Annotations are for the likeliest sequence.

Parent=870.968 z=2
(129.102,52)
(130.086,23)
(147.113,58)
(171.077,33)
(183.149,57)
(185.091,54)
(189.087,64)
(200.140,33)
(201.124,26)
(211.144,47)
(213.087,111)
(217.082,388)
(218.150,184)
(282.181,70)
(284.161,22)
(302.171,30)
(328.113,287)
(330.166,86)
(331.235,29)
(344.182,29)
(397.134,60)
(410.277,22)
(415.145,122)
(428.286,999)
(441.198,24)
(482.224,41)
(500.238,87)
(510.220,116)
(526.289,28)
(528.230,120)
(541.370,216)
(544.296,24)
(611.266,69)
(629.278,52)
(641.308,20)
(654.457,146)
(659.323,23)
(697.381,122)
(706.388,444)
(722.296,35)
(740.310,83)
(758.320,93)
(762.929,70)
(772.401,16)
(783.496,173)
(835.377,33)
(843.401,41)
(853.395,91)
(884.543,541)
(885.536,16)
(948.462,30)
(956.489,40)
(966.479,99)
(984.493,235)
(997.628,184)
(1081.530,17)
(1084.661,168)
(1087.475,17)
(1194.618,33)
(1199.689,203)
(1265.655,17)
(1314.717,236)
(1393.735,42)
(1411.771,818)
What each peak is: 147.113 is y1, 218.150 is y2, 331.235 is y3, 428.286 is y4, 541.370 is y5, 654.457 is y6, 783.496 is y7, 884.543 is y8, 997.628 is y9, 1084.661 is y10, 1199.689 is y11, 1314.717 is y12, 1411.771 is y13, 706.388 is y13^2+, 762.929 is y14^2+, 217.082 is b2, 330.166 is b3, 1087.475 is b10, 129.102 is y1-18, 130.086 is y1-17, 200.140 is y2-18, 201.124 is y2-17, 410.277 is y4-18, 697.381 is y13-18^2+, 189.087 is a2, 302.171 is a3, 183.149 is internal IP-28, 185.091 is internal PD-28, 211.144 is internal IP, 213.087 is internal PD, 282.181 is internal PIA, 328.113 is internal PDD, 344.182 is internal LTE, 415.145 is internal PDDS, 441.198 is internal DIPD, 528.230 is internal PDDSL, 629.278 is internal PDDSLT
Proposed sequence: TDIPDDSLTELLPIAK
Confidence: confident
Not ruled out: -
Modified residues: none
Elemental formula: C77H129N17O28
Share of listed intensity explained: 81%
Bonds covered: 14 of 15
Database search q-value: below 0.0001
Source protein: Adenosine 5'-monophosphoramidase HNT1 (SMACR_05912, A0A8S9A0D2)
Species: Sordaria macrospora

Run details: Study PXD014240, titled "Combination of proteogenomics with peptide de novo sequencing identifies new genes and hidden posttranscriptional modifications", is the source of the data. The biological material was derived from Sordaria macrospora. Sample conditions: strain: R19027 (wild type); genotype: wild type; genome: PRJNA391581; material: mycelium; time: 7 days; medium: BMM liquid medium; method: trypsin digestion, pH 8. The proteins had been digested by trypsin.